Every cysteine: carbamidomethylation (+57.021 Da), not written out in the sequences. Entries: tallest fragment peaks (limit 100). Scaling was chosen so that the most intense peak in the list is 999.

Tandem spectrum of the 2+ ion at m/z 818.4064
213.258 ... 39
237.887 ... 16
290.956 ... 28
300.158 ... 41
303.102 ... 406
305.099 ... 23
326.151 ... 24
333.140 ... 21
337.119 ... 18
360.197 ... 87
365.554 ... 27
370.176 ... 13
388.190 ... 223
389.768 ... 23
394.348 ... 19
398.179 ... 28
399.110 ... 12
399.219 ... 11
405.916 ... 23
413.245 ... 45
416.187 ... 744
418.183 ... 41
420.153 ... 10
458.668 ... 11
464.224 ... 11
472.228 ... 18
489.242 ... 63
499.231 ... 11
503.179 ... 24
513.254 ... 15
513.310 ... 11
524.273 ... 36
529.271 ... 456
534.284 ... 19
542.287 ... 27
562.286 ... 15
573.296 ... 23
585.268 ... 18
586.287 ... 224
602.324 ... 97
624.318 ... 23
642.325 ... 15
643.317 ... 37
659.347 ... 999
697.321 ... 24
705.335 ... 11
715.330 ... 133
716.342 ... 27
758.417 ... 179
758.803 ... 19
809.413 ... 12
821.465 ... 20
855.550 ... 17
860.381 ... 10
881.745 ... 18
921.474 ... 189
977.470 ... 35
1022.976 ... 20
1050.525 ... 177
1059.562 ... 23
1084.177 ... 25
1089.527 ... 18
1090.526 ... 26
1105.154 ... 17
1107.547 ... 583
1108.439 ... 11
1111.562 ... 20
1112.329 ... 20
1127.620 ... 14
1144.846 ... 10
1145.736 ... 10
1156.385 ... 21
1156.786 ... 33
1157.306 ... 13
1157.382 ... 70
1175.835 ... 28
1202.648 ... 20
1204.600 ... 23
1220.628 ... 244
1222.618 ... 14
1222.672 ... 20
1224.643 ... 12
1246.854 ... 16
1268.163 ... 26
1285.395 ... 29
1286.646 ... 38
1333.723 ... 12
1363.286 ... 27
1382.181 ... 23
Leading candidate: (ac)-MELLGEYVGLEGQR (confident, 99%)
Modified residues: acetylation on the N-terminus | Chemical formula: C71H114N18O24S | Precursor mass error: +0.5 ppm | Backbone bonds with an ion: 10 of 13 | Protein's organism: Ovis aries | Precursor neutral mass: 1634.798 Da
Marked peaks:
659.347: y6
416.187: b3
1107.547: y10
529.271: b4
303.102: b2
1220.628: y11
586.287: b5
388.190: a3
921.474: y8
758.417: y7
1050.525: y9
715.330: b6
602.324: y5
360.197: y3
489.242: y4
300.158: internal-LGE
977.470: b8
398.179: b3-H2O
1090.526: y10-NH3
697.321: b6-H2O
1089.527: y10-H2O
642.325: y6-NH3
1333.723: y12
809.413: precursor-H2O^2+
860.381: b7-H2O

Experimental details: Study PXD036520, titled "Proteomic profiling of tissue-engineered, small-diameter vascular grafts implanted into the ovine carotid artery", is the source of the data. In terms of species, the sample is from Ovis aries. Cleaved with trypsin. The spectra were recorded on timsTOF Pro.